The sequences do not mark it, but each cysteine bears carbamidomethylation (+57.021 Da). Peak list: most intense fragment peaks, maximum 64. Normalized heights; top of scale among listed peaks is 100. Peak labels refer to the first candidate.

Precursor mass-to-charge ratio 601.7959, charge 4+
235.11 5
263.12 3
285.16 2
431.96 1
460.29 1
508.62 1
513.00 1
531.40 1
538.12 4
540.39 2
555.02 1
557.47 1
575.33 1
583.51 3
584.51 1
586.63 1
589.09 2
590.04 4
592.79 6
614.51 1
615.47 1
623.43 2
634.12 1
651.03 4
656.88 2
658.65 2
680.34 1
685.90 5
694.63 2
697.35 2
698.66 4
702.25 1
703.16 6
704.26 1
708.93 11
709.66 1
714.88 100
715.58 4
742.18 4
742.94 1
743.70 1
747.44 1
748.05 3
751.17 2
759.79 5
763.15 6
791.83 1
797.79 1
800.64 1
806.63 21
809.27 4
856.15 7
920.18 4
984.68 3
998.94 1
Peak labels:
mz,ion
698.66,y11++
763.15,y12++
806.63,y13++
856.15,y14++
920.18,y15++
984.68,y16++
685.90,y17+++
714.88,y18+++
263.12,b2
708.93,y18-H2O+++
235.11,a2
Leading candidate: YVSSEQVSEEEINHEREVLK (0.99)
Mods: none
Chemical formula: C102H162N28O39
Calculated mass: 2403.1554 Da
Bonds covered: 8 of 19
Protein match: Elongation factor Ts (tsf, A6QGF7)
Position in protein: 192-211
Order not shown by the fragments: Y1-V2, E10-K20

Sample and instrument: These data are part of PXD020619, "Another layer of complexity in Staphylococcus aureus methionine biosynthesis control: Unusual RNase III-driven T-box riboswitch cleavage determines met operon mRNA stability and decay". Origin (species): Staphylococcus aureus subsp. aureus str. Newman. The peptides come from proteins digested with trypsin. Fragmented using CID. Expect fragment mass errors of up to 0.5 m/z.